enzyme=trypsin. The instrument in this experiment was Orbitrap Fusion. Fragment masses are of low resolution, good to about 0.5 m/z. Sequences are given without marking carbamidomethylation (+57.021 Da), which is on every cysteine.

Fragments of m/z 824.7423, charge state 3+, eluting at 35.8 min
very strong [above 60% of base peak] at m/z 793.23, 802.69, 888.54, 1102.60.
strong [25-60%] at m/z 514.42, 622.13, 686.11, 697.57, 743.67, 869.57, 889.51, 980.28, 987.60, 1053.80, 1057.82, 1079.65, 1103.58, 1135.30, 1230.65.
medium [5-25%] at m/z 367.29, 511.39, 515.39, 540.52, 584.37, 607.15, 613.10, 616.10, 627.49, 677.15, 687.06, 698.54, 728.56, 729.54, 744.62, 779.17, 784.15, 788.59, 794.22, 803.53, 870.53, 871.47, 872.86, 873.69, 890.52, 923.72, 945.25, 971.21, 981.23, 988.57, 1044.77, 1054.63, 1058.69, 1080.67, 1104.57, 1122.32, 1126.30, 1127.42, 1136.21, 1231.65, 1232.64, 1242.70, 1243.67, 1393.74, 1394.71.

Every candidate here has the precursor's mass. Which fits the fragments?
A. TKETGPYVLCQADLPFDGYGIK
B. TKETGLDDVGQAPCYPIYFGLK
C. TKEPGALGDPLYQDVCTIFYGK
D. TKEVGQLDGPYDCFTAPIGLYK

Choice C (TKEPGALGDPLYQDVCTIFYGK). Count the b and y ions that match: 3 for A, 5 for B, 29 for C and 4 for D.

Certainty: high
Assigned peaks:
ion	m/z
y3	367.29
y4	514.42
y5	627.49
y6	728.56
y7	888.54
y8	987.60
y9	1102.60
y10	1230.65
y10^2	616.10
y11	1393.74
y13^2	802.69
y16^2	945.25
y19^2	1057.82
y20^2	1122.32
b6	584.37
b9	869.57
b11	1079.65
b11^2	540.52
b12	1242.70
b12^2	622.13
b13^2	686.11
b14^2	743.67
b15^2	793.23
b17^2	923.72
b18^2	980.28
b19^2	1053.80
b20^2	1135.30
b12-H2O^2	613.10
b13-H2O^2	677.15
b15-H2O^2	784.15
b18-H2O^2	971.21
b19-H2O^2	1044.77
b20-H2O^2	1126.30
y11^2 or b7	697.57
y4+i	515.39
y6+i	729.54
y7+i	889.51
y8+i	988.57
b11+i	1080.67
y9+i	1103.58
y10+i	1231.65
b12+i	1243.67
y11+i	1394.71